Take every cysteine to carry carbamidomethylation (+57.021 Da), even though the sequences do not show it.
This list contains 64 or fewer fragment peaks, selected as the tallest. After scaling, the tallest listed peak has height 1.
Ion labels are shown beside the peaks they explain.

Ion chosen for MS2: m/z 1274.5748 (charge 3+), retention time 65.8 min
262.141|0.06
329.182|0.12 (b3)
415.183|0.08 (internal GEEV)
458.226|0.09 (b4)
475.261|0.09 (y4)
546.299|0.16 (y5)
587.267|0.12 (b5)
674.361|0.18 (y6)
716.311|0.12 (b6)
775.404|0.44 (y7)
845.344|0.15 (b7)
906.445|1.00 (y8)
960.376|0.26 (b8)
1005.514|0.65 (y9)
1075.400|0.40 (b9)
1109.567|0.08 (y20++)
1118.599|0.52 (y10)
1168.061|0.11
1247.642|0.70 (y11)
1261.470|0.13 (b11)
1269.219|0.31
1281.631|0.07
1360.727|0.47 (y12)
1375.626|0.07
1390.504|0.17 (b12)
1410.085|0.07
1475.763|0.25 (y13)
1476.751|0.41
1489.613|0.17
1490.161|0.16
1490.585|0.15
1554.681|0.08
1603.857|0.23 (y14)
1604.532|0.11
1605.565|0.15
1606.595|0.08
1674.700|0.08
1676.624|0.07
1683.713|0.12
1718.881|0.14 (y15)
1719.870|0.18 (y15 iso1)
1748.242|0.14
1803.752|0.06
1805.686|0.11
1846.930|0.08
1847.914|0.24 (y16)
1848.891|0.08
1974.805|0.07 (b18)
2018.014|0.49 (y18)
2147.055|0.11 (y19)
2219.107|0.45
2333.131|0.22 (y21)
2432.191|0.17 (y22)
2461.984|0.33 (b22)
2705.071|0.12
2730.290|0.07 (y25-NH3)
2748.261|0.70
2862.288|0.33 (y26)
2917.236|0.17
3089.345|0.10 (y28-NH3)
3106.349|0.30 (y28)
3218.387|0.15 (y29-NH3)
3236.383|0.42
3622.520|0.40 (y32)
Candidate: AKEEEEEDDGEEVDAEGIEDKDIELVMTQANVSR - almost certain, 99%
Molecular formula: C155H249N41O69S | Theoretical neutral mass: 3820.6956 Da | Bond coverage: 27 of 33 | Protein: Nascent polypeptide-associated complex subunit alpha (SMACR_01320, A0A8S8ZSP6) | Organism: Sordaria macrospora | Precursor neutral mass: 3820.703 Da

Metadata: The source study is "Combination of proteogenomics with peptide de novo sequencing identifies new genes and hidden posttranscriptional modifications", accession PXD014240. Origin (species): Sordaria macrospora. Conditions of this sample: strain: R19027 (wild type); genotype: wild type; genome: PRJNA391581; material: mycelium; time: 7 days; medium: BMM liquid medium; method: trypsin digestion, pH 8. Digestion of the proteins employed trypsin.